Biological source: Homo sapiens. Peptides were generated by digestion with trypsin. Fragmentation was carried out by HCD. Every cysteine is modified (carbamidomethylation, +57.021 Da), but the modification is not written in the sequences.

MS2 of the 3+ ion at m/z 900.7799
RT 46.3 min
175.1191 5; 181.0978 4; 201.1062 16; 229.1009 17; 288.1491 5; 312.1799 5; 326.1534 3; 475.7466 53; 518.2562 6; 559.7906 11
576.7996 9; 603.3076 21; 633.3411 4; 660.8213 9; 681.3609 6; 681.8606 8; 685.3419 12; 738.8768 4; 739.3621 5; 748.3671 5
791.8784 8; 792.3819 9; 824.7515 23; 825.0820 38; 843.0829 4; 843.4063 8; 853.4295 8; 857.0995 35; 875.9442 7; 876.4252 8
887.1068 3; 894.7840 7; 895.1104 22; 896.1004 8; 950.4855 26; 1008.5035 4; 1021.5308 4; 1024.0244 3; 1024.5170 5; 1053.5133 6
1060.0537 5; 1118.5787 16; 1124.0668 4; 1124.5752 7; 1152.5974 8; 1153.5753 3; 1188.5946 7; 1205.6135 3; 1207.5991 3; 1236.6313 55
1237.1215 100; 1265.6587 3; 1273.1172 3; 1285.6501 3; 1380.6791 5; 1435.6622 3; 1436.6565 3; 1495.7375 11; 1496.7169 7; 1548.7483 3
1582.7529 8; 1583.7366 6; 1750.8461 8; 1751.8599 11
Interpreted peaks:
y1: 175.1191
y2: 312.1799
y5: 685.3419
y7: 853.4295
y8: 950.4855
y8^2+: 475.7466
y9: 1021.5308
y10: 1118.5787
y10^2+: 559.7906
y11: 1205.6135
y11^2+: 603.3076
y12^2+: 660.8213
y13: 1435.6622
y14: 1548.7483
b2: 288.1491
b7: 739.3621
b11: 1053.5133
b12: 1152.5974
b12^2+: 576.7996
b13: 1265.6587
b13^2+: 633.3411
b14: 1380.6791
b15: 1495.7375
b15^2+: 748.3671
b16: 1582.7529
b16^2+: 791.8784
b18: 1750.8461
b21^2+: 1008.5035
y11-NH3: 1188.5946
b8-H2O: 792.3819
b11-H2O^2+: 518.2562
precursor-H2O^3+: 894.7840
precursor-NH3^3+: 895.1104
internal MP-CO: 201.1062
internal MP: 229.1009
internal MPP: 326.1534
y13 iso1: 1436.6565
b18 iso1: 1751.8599
Plausible peptides:
- RMPPGAEAGSVVLDDSPAPPAPFEHR 99%
Modified residues: none | Calculated mass: 2699.3126 Da | Precursor error: +2.0 ppm | Matched intensity: 51% | Backbone bonds with an ion: 14 of 25 | Protein match: Myosin light chain kinase 3 (MYLK3, Q32MK0) | Protein positions: 475-500 | Species: Homo sapiens | Neutral mass: 2699.318 Da